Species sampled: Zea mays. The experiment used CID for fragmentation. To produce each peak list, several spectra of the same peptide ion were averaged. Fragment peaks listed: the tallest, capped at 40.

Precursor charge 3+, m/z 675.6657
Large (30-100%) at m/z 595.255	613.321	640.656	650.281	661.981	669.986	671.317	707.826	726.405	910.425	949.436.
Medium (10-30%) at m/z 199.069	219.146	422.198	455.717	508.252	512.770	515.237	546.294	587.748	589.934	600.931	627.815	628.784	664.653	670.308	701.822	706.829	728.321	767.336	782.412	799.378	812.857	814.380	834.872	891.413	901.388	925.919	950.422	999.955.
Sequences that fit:
1. KDGQALLQC[Carbamidomethyl]TPHMC[Carbamidomethyl]PIR, probability 90%
Modifications: carbamidomethylation on C9 and carbamidomethylation on C14; Molecular formula: C84H141N27O25S3; Theoretical neutral mass: 2023.9754 Da; Order not shown by the fragments: K1-D2, G3-L6, Q8-T10, P11-I16
Fragment assignments: {"y7": 910.425, "y7++": 455.717, "y10++": 650.281, "y11++": 706.829, "y15++": 891.413, "b6": 613.321, "b7": 726.405, "b16++": 925.919, "precursor-NH3+++": 669.986}